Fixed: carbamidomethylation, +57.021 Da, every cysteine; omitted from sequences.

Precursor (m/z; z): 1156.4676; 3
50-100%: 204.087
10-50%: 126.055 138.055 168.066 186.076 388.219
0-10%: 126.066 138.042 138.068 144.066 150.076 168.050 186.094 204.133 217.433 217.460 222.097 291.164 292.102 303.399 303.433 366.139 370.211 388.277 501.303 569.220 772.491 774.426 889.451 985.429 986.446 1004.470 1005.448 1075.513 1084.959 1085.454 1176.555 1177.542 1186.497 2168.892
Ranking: {"GQCGTCTN(+1298.48)NTADDCILPSGK": 0.90}
Modified residues: an N-glycan of composition HexNAc4Hex3 on N8
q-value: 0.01
Stretches of unproven order: G1-N9, C14-I15, G19-K20
Peaks accounted for:
138.055 → ox HexNAc fragment
144.066 → ox HexNAc fragment
168.066 → ox HexNAc-2H2O
186.076 → ox HexNAc-H2O
204.087 → ox HexNAc
204.133 → y2+
291.164 → y3+
366.139 → ox HexHexNAc
370.211 → y4-H2O+
388.219 → y4+
501.303 → y5+
774.426 → y7+
889.451 → y8+
986.446 → y9-H2O+
1004.470 → y9+
1075.513 → y10+
1084.959 → Y0++
1085.454 → Y0++ M+1
1176.555 → y11+
1186.497 → Y1++
2168.892 → Y0+

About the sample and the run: Organisms in this study: Homo sapiens and Mus musculus. Enzyme: trypsin. Acquired with HCD fragmentation.